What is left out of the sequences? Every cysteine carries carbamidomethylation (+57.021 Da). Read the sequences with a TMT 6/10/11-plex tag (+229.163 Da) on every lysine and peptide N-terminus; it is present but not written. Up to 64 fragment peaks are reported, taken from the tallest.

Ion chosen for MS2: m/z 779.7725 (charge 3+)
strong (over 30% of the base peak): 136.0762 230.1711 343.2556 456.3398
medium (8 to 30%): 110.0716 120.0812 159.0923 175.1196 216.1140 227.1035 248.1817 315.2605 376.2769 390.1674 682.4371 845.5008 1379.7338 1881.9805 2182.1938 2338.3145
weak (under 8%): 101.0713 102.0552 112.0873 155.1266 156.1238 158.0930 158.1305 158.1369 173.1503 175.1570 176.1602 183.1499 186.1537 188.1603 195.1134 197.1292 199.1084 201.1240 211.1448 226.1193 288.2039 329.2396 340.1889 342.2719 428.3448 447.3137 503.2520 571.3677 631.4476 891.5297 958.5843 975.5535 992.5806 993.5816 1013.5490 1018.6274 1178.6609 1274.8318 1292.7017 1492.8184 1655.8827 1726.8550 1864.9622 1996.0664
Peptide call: ILPEYLSNWTMEKVR
Conf.: almost certain
Other contenders: none
Calculated mass: 2336.2968 Da
Precursor error: -0.5 ppm
Share of listed intensity explained: 68%
Cleavages seen: 11 of 14
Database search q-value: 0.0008
Protein's organism: Homo sapiens
Fragment ions: 175.1196 y1 +R, 631.4476 y3 +KV, 891.5297 y5 +ME, 992.5806 y6 +T, 1178.6609 y7 +W, 1292.7017 y8 +N, 1379.7338 y9 +S, 1492.8184 y10 +L, 1655.8827 y11 +Y, 1881.9805 y13 +PE, 343.2556 b1 +I, 456.3398 b2 +L, 682.4371 b4 +PE, 845.5008 b5 +Y, 958.5843 b6 +L, 158.0930 y1-NH3, 975.5535 y6-NH3, 1864.9622 y13-NH3, 315.2605 a1, 428.3448 a2, 183.1499 int. LP-CO, 199.1084 int. PE-CO, 201.1240 int. LS, 211.1448 int. LP, 227.1035 int. PE, 340.1889 int. LPE, 390.1674 int. PEY, 503.2520 int. LPEY, 102.0552 immonium E, 112.0873 immonium R-NH3, 136.0762 immonium Y, 159.0923 immonium W, 230.1711 whole tag, 993.5816 y6 iso1

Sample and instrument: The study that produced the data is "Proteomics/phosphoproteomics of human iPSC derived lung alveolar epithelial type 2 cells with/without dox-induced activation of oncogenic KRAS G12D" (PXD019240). The biological material was derived from Homo sapiens. Conditions of this sample: strain: iPSC line with NKX2-1 GFP and SFTPC tdTomato reporters; material: iPSC-derived alveolar epithelial type 2 cells; genotype: doxycycline-inducible KRAS G12D in AAVS1; extract: whole proteome; tmt mix: doxycycline vs vehicle. The proteins had been digested by trypsin. Mass spectrometer used: Q Exactive HF-X. Fragment m/z values are singly charged equivalents where a charge could be assigned, and as recorded otherwise.